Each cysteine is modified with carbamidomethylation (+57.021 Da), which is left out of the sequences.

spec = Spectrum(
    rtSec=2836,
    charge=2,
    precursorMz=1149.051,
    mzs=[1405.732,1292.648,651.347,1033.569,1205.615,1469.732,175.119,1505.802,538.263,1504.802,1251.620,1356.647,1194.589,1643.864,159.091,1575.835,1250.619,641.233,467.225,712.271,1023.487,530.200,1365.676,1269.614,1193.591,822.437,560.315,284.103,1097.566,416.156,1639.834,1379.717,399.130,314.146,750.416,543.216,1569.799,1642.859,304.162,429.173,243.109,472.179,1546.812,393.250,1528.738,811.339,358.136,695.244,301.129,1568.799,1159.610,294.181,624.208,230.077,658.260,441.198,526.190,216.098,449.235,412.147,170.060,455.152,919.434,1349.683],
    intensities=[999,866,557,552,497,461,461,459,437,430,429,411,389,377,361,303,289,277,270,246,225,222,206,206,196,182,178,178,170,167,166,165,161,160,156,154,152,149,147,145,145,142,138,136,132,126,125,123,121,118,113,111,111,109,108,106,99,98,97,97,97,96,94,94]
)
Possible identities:
1. WNDNQAVLSGDSM[+15.9949]LVLAYER (0.99)
Elemental formula: C99H153N27O34S
Monoisotopic mass: 2296.0794 Da
Share of listed intensity explained: 72%
Bond coverage: 15 of 19
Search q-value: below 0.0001
Observed mass: 2296.087 Da
Residues whose order the peaks leave open: W1-N2, G10-D11, S12-L14
Matched peaks: y13-CH4SO = 1405.732 | y12-CH4SO = 1292.648 | y5 = 651.347 | y9-CH4SO = 1033.569 | y11-CH4SO = 1205.615 | y13 = 1469.732 | y1 = 175.119 | y14-CH4SO iso1 = 1505.802 | y4 = 538.263 | y14-CH4SO = 1504.802 | y12 = 1356.647 | y10-H2O = 1194.589 | W immonium = 159.091 | y15-CH4SO = 1575.835 | b5-NH3 = 641.233 | y3 = 467.225 | b6-NH3 = 712.271 | b4 = 530.200 | y11 = 1269.614 | b2-NH3 = 284.103 | y9 = 1097.566 | b3 = 416.156 | y15 = 1639.834 | b3-NH3 = 399.130 | internal NQA = 314.146 | y6 = 750.416 | y14 iso1 = 1569.799 | y2 = 304.162 | internal DNQA = 429.173 | internal NQ = 243.109 | internal NDNQ = 472.179 | b7-NH3 = 811.339 | internal DNQ = 358.136 | b2 = 301.129 | y14 = 1568.799 | internal ND = 230.077 | b5 = 658.260

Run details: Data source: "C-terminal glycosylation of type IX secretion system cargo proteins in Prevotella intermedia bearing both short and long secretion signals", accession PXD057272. The sample comes from Prevotella intermedia ATCC 25611 = DSM 20706. The peptides come from proteins digested with trypsin. MS/MS acquired on Orbitrap Fusion Lumos.